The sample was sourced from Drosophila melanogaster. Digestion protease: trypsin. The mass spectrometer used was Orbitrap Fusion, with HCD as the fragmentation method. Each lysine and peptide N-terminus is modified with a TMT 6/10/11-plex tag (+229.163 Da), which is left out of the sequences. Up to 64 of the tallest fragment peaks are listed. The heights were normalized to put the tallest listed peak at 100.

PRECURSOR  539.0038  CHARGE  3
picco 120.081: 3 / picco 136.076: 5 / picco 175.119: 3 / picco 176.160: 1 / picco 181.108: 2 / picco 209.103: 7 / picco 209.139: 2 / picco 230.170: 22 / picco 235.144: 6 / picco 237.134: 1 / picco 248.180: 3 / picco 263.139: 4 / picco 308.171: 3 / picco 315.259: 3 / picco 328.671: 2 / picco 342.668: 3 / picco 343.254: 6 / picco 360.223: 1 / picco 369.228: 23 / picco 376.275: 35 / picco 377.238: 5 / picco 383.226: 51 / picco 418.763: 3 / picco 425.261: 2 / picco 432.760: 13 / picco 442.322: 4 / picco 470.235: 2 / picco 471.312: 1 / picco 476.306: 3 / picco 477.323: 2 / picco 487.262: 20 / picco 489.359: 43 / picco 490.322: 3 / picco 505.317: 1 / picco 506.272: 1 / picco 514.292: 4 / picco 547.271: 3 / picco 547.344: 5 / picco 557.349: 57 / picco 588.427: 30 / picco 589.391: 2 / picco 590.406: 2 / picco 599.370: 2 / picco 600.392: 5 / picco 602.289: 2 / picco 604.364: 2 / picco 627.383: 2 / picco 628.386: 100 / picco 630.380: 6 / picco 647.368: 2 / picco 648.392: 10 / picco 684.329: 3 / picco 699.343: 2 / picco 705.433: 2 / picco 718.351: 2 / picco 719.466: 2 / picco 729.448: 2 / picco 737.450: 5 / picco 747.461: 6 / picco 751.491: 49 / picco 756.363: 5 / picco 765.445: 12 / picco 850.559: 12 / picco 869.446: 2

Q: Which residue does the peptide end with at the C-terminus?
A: The residue is lysine (K).

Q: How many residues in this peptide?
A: 10 residues long.

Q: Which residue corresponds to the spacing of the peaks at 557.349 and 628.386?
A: The interval measures 71.037 and matches alanine (A), residue mass 71.037.

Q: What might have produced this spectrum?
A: LVDAHVYVLK, very high

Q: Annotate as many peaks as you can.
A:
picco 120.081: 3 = ? / picco 136.076: 5 = Y immonium / picco 175.119: 3 = ? / picco 176.160: 1 = ? / picco 181.108: 2 = int AH-CO / picco 209.103: 7 = int AH / picco 209.139: 2 = int HV-CO / picco 230.170: 22 = tag ion / picco 235.144: 6 = int VY-CO / picco 237.134: 1 = int HV / picco 248.180: 3 = ? / picco 263.139: 4 = int VY / picco 308.171: 3 = int AHV / picco 315.259: 3 = a1 / picco 328.671: 2 = ? / picco 342.668: 3 = ? / picco 343.254: 6 = b1 / picco 360.223: 1 = ? / picco 369.228: 23 = ? / picco 376.275: 35 = y1 / picco 377.238: 5 = ? / picco 383.226: 51 = b5 2+ / picco 418.763: 3 = ? / picco 425.261: 2 = ? / picco 432.760: 13 = b6 2+ / picco 442.322: 4 = b2 / picco 470.235: 2 = ? / picco 471.312: 1 = ? / picco 476.306: 3 = ? / picco 477.323: 2 = ? / picco 487.262: 20 = ? / picco 489.359: 43 = y2 / picco 490.322: 3 = ? / picco 505.317: 1 = ? / picco 506.272: 1 = ? / picco 514.292: 4 = b7 2+ / picco 547.271: 3 = ? / picco 547.344: 5 = ? / picco 557.349: 57 = b3 / picco 588.427: 30 = y3 / picco 589.391: 2 = ? / picco 590.406: 2 = ? / picco 599.370: 2 = ? / picco 600.392: 5 = a4 / picco 602.289: 2 = ? / picco 604.364: 2 = ? / picco 627.383: 2 = ? / picco 628.386: 100 = b4 / picco 630.380: 6 = ? / picco 647.368: 2 = ? / picco 648.392: 10 = ? / picco 684.329: 3 = ? / picco 699.343: 2 = ? / picco 705.433: 2 = ? / picco 718.351: 2 = ? / picco 719.466: 2 = ? / picco 729.448: 2 = ? / picco 737.450: 5 = a5 / picco 747.461: 6 = ? / picco 751.491: 49 = y4 / picco 756.363: 5 = ? / picco 765.445: 12 = b5 / picco 850.559: 12 = y5 / picco 869.446: 2 = ?

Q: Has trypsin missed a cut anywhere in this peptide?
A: The peptide contains none.

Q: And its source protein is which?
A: Translation initiation factor eIF2B subunit gamma (eIF2B-gamma-RA, Q95SC4), residues 235 to 244 (shared; other genes: 1).

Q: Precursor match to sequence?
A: The expected m/z is 539.0043, making the error -0.9 ppm.